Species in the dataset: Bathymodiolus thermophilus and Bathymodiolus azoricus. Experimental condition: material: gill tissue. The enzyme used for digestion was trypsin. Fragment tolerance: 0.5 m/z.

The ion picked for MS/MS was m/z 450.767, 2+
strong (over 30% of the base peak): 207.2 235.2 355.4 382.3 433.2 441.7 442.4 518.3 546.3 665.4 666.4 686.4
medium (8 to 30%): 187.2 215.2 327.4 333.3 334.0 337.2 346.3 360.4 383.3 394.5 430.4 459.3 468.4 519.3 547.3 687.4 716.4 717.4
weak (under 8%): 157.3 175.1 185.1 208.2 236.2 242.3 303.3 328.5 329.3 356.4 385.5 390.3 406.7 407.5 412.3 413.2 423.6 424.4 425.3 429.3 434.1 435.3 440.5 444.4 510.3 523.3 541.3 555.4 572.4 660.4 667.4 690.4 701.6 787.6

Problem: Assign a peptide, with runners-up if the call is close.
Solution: LAGIISGNR (0.99)

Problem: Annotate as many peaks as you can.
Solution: 175.1 -> y_1, 185.1 -> b_2, 242.3 -> b_3, 346.3 -> y_3, 355.4 -> b_4, 356.4 -> b_4 isotope, 394.5 -> y_8++, 433.2 -> y_4, 434.1 -> y_4 isotope, 441.7 -> prec-H2O++, 468.4 -> b_5, 546.3 -> y_5, 547.3 -> y_5 isotope, 555.4 -> b_6, 716.4 -> y_7, 717.4 -> y_7 isotope, 787.6 -> y_8